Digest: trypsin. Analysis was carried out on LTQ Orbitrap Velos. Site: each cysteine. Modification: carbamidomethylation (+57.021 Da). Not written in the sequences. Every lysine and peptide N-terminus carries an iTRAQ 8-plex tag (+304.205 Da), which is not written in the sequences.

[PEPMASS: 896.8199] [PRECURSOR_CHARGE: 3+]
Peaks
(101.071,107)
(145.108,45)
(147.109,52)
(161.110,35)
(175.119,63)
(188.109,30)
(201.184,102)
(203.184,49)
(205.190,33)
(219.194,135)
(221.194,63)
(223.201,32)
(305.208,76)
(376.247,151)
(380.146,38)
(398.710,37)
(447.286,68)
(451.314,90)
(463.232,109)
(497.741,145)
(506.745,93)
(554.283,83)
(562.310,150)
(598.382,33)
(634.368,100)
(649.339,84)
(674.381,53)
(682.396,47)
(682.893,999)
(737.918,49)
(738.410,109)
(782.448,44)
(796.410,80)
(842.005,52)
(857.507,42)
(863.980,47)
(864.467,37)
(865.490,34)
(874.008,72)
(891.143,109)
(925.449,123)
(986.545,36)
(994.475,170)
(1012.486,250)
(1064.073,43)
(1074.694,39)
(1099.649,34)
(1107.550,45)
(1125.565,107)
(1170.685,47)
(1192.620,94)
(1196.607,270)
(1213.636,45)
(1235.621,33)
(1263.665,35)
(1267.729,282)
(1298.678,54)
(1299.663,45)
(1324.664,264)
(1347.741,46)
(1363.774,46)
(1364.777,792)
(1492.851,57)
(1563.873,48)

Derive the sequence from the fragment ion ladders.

Since the precursor at m/z 896.8199 has charge 3+, its neutral mass is 2687.438 Da.

y ladder from the C-terminus, baseline water + proton = 19.018:
y1 175.119: +156.101 = R
y(n) 857.507: +682.388 = an unread stretch
y(n) 986.545: +129.038 = E
y(n) 1099.649: +113.104 = L/I
y(n) 1170.685: +71.036 = A
y(n) 1267.729: +97.044 = P
y(n) 1364.777: +97.048 = P
y(n) 1492.851: +128.074 = Q
y(n) 1563.873: +71.022 = A
Gap from the last y ion to MH+: 1124.57 = an unread stretch

Beginning at a proton (1.007), read the b ions from the N-terminus:
b1 376.247: +375.240 = A with the terminal +304.21
b2 447.286: +71.039 = A
b3 562.310: +115.024 = D
b4 649.339: +87.029 = S
b5 796.410: +147.071 = F
b6 925.449: +129.039 = E
b7 1012.486: +87.037 = S
b8 1125.565: +113.079 = L/I
b9 1196.607: +71.042 = A
b10 1324.664: +128.057 = Q

That gives AADSFESLAQPPALE<682.388>R; these steps do not settle the rest. Leu and Ile weigh the same, so both are written L.

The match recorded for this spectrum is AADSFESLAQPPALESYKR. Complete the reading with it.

682.388: SYK[iTRAQ8plex], 682.396 by calculation
Peptide mass: 2687.438 Da (calculated).

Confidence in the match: 99%
What each peak is:
682.89: y9++
1364.78: y9
1267.73: y8
1196.61: b9
1324.66: b10
1012.49: b7
994.48: b7-H2O
376.25: b1
562.31: b3
925.45: b6
738.41: y10-NH3++
891.14: parent-NH3+++
1125.57: b8
101.07: imm(Q)
634.37: y8++
649.34: b4
796.41: b5
447.29: b2
175.12: y1
1492.85: y10
674.38: y9-NH3++
737.92: y10-H2O++
1563.87: y11
1170.69: y7
1347.74: y9-NH3
1107.55: b8-H2O
782.45: y11++
1064.07: y16++
857.51: y4
380.15: ESY internal
986.55: y5
1099.65: y6